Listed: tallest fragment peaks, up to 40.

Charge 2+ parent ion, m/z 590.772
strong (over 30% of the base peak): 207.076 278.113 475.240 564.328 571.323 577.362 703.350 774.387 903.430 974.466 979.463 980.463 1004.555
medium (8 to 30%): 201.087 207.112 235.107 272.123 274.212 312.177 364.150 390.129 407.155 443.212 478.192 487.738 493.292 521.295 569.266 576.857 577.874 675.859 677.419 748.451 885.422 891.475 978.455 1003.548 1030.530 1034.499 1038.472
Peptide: (carb)-YAEALDYHR (99%)
Formula: C52H73N15O17; Monoisotopic mass: 1179.5309 Da; Backbone bonds with an ion: 6 of 8; Neutral mass: 1179.529 Da
Peak annotations: 201.09 (internal AE); 207.08 (b1); 272.12 (internal AEA); 278.11 (b2); 312.18 (y2); 407.16 (b3); 443.21 (y7-H2O++); 475.24 (y3); 478.19 (b4); 487.74 (y8++); 703.35 (y5); 774.39 (y6); 885.42 (y7-H2O); 903.43 (y7); 974.47 (y8)

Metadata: The material is from Homo sapiens. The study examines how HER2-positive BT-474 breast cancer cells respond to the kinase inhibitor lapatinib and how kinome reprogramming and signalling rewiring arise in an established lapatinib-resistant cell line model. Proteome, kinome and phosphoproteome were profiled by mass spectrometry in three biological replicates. Sample details: strain: BT-474; material: cultured breast cancer cells; extract: full proteome, hydrophilic strong anion exchange fractionation; fraction: 23. Proteolytic enzyme: trypsin. Frag. method: HCD.